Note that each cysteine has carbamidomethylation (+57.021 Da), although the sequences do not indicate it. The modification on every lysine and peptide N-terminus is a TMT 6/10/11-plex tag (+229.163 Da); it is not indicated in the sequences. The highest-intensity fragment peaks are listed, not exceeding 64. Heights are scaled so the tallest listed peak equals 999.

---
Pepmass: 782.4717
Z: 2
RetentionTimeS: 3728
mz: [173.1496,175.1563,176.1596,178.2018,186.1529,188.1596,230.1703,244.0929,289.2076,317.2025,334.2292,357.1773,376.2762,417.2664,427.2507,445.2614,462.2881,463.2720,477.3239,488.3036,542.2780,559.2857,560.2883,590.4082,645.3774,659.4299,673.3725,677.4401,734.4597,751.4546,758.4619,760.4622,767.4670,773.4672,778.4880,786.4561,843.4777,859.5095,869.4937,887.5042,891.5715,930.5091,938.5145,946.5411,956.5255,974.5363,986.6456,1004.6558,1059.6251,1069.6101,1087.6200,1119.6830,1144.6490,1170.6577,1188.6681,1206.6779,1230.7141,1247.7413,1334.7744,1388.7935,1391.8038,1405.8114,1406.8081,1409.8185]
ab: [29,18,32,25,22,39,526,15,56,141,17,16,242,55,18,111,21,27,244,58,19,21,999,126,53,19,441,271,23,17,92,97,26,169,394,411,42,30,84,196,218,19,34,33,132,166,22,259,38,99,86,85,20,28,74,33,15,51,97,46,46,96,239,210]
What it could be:
#1 SQDLLTSLTK, probability 99%
Error: +0.2 ppm | Share of listed intensity explained: 82% | Bonds covered: 9 of 9 | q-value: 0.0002 | From protein: Cytochrome P450 2F2 (Cyp2f2, P33267) | Location: 48-57 | Taxon: Mus musculus | Precursor neutral mass: 1562.929 Da | Order not shown by the fragments: none
Peaks accounted for: 230.1703 cleaved tag; 244.0929 internal QD; 289.2076 a1; 317.2025 b1; 357.1773 internal QDL; 376.2762 y1; 417.2664 a2; 427.2507 b2-H2O; 445.2614 b2; 477.3239 y2; 542.2780 b3-H2O; 560.2883 b3; 590.4082 y3; 645.3774 a4; 659.4299 y4-H2O; 673.3725 b4; 677.4401 y4; 758.4619 a5; 773.4672 p-H2O++; 778.4880 y5; 786.4561 b5; 859.5095 a6; 869.4937 b6-H2O; 887.5042 b6; 891.5715 y6; 946.5411 a7; 956.5255 b7-H2O; 974.5363 b7; 986.6456 y7-H2O; 1004.6558 y7; 1059.6251 a8; 1069.6101 b8-H2O; 1087.6200 b8; 1119.6830 y8; 1170.6577 b9-H2O; 1188.6681 b9; 1230.7141 y9-NH3; 1247.7413 y9

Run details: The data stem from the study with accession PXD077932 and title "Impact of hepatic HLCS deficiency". Sampled organism(s): Mus musculus. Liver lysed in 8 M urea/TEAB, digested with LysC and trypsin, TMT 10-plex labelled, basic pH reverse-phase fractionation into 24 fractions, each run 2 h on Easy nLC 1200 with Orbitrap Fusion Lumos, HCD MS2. Sample conditions: run type: fraction series; material: liver; genotype: Hlcs floxed; time: 24 h fasted; tmt mix: eGFP-injected control and iCre-injected Hlcs liver knockout; fraction: 10. Digestion was done with trypsin. Note that the data were acquired on Orbitrap Fusion Lumos with HCD fragmentation.